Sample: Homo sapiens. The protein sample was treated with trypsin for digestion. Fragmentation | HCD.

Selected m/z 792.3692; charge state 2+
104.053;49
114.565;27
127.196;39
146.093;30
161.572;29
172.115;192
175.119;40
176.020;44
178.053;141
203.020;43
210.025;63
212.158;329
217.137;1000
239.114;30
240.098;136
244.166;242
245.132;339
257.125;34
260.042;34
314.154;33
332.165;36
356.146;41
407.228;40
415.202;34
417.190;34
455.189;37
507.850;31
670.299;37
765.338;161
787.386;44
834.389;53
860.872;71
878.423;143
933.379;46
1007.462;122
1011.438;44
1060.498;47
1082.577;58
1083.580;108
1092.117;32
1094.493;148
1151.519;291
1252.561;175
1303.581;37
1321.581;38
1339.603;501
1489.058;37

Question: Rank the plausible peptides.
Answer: MISTGSELNEDYPK (almost certain, 99%)

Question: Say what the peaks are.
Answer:
244.166  y2 +PK
407.228  y3 +Y
765.338  y6 +NED
878.423  y7 +L
1007.462  y8 +E
1094.493  y9 +S
1151.519  y10 +G
1252.561  y11 +T
1339.603  y12 +S
670.299  y12++
245.132  b2 +MI
332.165  b3 +S
1321.581  y12-H2O
314.154  b3-H2O
415.202  b4-H2O
217.137  a2
104.053  imm. M

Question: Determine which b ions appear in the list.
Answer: b2 and b3.

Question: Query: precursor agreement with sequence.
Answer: Against the calculated m/z of 792.3665, the error is +3.4 ppm.

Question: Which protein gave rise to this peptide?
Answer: Ubiquitin carboxyl-terminal hydrolase 37 (USP37, Q86T82), residues 208 to 221.

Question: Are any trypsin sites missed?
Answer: No missed sites.